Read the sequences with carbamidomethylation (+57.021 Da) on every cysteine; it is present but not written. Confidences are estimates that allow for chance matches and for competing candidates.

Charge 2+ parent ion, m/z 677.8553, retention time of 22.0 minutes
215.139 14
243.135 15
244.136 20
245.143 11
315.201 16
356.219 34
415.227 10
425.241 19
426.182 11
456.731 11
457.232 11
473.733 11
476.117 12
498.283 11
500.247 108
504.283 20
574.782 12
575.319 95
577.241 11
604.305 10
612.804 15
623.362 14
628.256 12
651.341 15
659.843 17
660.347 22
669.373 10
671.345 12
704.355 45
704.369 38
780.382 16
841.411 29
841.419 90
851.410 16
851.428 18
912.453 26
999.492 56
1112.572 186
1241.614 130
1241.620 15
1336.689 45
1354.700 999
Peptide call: IEISAHEAEISR
Probability correct: 99%
PTMs: none; Molecular formula: C57H95N17O21; Calculated monoisotopic mass: 1353.6888 Da; Precursor error: +5.3 ppm; Intensity explained: 84%; Bonds covered: 8 of 11; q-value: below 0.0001; Observed mass: 1353.696 Da
Interpreted peaks: {"a2": 215.14, "b2": 243.14, "b3": 356.22, "b4-H2O": 425.24, "y8²⁺": 456.73, "y8²⁺ M+1": 457.23, "y9²⁺": 500.25, "y4": 504.28, "y5": 575.32, "y11-NH3²⁺": 612.80, "b6": 651.34, "y6": 704.36, "b7": 780.38, "y7": 841.42, "b8": 851.43, "y8": 912.45, "y9": 999.49, "y10": 1112.57, "y11": 1241.61, "prec": 1354.70}

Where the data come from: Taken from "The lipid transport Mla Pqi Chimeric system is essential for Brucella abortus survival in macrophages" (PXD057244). The sample analysed here came from Brucella abortus. Conditions of this sample: material: cell lysate; extract: Strep-tag affinity pull-down of MpcA (MagStrep XT beads). Protease used: trypsin. The spectra were recorded on timsTOF Pro.